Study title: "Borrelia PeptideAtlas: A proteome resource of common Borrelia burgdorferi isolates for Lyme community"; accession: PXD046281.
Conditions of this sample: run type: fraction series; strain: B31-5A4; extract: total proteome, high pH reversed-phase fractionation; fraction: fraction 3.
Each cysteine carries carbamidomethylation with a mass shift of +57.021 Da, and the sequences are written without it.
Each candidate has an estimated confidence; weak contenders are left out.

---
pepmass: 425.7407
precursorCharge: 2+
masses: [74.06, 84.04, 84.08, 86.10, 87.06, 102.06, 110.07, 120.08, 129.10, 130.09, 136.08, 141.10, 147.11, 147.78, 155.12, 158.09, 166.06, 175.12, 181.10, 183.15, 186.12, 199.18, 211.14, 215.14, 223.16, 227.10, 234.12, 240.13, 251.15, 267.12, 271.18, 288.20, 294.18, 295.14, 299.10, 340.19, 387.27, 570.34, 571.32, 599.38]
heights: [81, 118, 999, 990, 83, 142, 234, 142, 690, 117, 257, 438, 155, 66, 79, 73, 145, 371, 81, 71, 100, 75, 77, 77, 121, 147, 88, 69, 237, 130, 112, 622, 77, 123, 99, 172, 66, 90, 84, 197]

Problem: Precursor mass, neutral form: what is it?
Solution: Taking the proton mass 1.00728 off the m/z and then multiplying by 2 gives 849.467 Da.

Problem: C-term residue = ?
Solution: It is arginine (R).

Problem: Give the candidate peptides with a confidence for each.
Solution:
1. KM[Oxidation]STVLR | fairly high

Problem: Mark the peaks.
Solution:
ion	m/z
Imm-T	74.06
Imm-K-17	84.08
Imm-L/I	86.10
y1-17	158.09
y1	175.12
y2-17	271.18
y2	288.20
y3	387.27

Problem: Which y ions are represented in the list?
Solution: y1, y2 and y3.

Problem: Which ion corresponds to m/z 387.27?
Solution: m/z 387.27 is due to y3, that is, the last 3 residues (VLR), charge 1+.

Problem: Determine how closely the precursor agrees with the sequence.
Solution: theoretical_mz=425.7444; error=-8.7 ppm.